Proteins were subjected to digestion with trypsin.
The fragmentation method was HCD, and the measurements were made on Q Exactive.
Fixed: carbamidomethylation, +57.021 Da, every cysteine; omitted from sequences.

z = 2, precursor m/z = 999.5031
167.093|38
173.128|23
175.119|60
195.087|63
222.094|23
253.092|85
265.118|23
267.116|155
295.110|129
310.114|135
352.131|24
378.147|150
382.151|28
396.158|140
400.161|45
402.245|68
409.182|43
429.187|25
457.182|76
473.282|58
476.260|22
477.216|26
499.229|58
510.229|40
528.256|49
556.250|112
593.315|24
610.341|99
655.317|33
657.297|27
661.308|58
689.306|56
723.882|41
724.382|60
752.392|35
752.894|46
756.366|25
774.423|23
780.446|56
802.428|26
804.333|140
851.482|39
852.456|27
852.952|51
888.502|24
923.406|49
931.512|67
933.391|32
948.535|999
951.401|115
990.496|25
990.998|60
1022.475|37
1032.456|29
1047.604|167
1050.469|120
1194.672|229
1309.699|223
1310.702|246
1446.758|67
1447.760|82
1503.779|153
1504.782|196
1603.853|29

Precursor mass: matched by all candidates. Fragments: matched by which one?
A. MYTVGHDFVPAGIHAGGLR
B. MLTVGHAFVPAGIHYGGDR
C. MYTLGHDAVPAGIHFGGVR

Answer A: MYTVGHDFVPAGIHAGGLR. The counts of b and y ions that match are 21 for A, 1 for B and 4 for C.

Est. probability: 99%
Peak assignments: 167.09 int. GH-CO | 175.12 y1 | 195.09 int. GH | 253.09 int. HD | 265.12 int. YT | 267.12 a2 | 295.11 b2 | 310.11 int. GHD | 378.15 b3-H2O | 396.16 b3 | 400.16 int. HDF | 402.25 y4 | 409.18 int. VGHD | 457.18 int. GHDF | 473.28 y5 | 476.26 int. PAGIH | 477.22 b4-H2O | 499.23 int. HDFV | 593.32 y6-NH3 | 610.34 y6 | 661.31 a6 | 689.31 b6 | 723.88 y14++ | 724.38 y14++ isotope | 752.39 y15++ | 752.89 y15++ isotope | 780.45 y8 | 804.33 b7 | 851.48 y9 | 852.46 y17++ | 852.95 y17++ isotope | 923.41 a8 | 931.51 y10-NH3 | 933.39 b8-H2O | 948.54 y10 | 951.40 b8 | 990.50 prec-H2O++ | 991.00 prec-NH3++ | 1022.48 a9 | 1032.46 b9-H2O | 1047.60 y11 | 1050.47 b9 | 1194.67 y12 | 1309.70 y13 | 1310.70 y13 isotope | 1446.76 y14 | 1447.76 y14 isotope | 1503.78 y15 | 1504.78 y15 isotope